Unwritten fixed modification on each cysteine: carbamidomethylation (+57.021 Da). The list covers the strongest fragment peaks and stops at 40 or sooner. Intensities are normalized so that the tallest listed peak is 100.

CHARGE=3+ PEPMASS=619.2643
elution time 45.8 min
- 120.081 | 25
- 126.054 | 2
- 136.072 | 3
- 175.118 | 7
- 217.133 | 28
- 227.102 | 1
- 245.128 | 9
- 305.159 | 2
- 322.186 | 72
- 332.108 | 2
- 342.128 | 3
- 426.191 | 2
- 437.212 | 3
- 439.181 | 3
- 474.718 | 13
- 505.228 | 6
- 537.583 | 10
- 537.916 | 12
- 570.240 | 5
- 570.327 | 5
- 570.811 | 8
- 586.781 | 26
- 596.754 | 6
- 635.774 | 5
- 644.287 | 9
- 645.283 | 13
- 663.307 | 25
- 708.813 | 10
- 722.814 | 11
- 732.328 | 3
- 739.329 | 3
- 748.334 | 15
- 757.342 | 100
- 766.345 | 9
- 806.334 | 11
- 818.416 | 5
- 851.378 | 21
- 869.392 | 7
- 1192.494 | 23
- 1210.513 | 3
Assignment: FPPEDFRHS(+79.97)PEDFR
Match probability: 0.99
Next best: none
Molecular formula: C81H111N22O27P; Explained intensity: 67%; Source protein: RNA-binding protein 12B (RBM12B, Q8IXT5); Residues: 567-580; Taxon: Homo sapiens; Observed mass: 1854.771 Da; Order not fixed by the main ion series: P3-D5, F6-S9, P10-E11
Peaks accounted for:
* 120.081 = immonium F
* 175.118 = y1
* 217.133 = a2
* 227.102 = int. PE
* 245.128 = b2
* 305.159 = y2-17
* 322.186 = y2
* 342.128 = int. PED
* 437.212 = y3
* 439.181 = int. PPED
* 505.228 = b8-17(2+)
* 570.240 = y13(3+)
* 586.781 = y9-98(2+)
* 635.774 = y9(2+)
* 663.307 = y5
* 708.813 = y11-98(2+)
* 732.328 = y6-98
* 757.342 = y12-98(2+)
* 806.334 = y12(2+)
* 869.392 = y7-98

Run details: Organism(s): Homo sapiens. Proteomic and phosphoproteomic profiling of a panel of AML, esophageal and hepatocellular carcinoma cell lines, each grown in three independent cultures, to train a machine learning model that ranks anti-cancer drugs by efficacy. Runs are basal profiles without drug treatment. Experimental condition: material: cancer cell line. Protease used: trypsin. Acquisition was done on Q Exactive Plus.